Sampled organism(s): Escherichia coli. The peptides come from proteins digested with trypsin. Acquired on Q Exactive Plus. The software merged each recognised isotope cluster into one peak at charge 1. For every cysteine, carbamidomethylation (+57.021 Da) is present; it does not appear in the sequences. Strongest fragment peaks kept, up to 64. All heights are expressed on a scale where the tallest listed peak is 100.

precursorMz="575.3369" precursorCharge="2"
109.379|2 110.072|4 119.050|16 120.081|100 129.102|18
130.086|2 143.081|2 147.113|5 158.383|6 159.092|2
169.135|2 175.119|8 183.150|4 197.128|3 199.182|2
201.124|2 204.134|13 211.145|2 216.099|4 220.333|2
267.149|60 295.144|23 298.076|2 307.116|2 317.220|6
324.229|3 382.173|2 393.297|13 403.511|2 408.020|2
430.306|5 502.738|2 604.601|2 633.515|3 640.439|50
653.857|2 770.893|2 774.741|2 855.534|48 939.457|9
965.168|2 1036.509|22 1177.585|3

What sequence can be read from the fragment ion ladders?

The precursor ion at m/z 575.3369 carries charge 2+, so its neutral mass is 1148.659 Da.

y ladder from the C-terminus, baseline water + proton = 19.018:
y1 147.113: +128.095 = K
y2 204.134: +57.021 = G
y3 317.220: +113.086 = L/I
y4 430.306: +113.086 = L/I
y6 640.439: +210.133 = perhaps L/I + P (order unknown)
y8 855.534: +215.095 = perhaps N + T, or Q + S (order unknown)
Whole peptide (MH+) minus the last y ion: 294.13 = tentatively F + F

b series, reading in from the N-terminus, initial value a proton (1.007):
b2 295.144: +294.137 = tentatively F + F
b3 382.173: +87.029 = S

From b 382.173, y 640.439 and the neutral mass: 128.06 = Q

These steps get as far as [294.137 Da]SQ[210.133 Da]LLGK, leaving the gaps open. L is written for L/I.

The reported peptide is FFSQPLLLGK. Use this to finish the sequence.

FF weighs 294.137, for the gap of 294.137.
PL weighs 210.137, for the gap of 210.133.
Total: 1148.659 Da calculated, 1148.659 Da from the precursor.

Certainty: firm, 99%
Identified fragments: 120.081: Imm-F, 129.102: y1-H2O, 130.086: y1-NH3, 147.113: y1, 183.150: int PL-CO, 204.134: y2, 211.145: int PL, 216.099: int SQ, 267.149: a2, 295.144: b2, 317.220: y3, 324.229: int PLL, 382.173: b3, 430.306: y4, 640.439: y6, 855.534: y8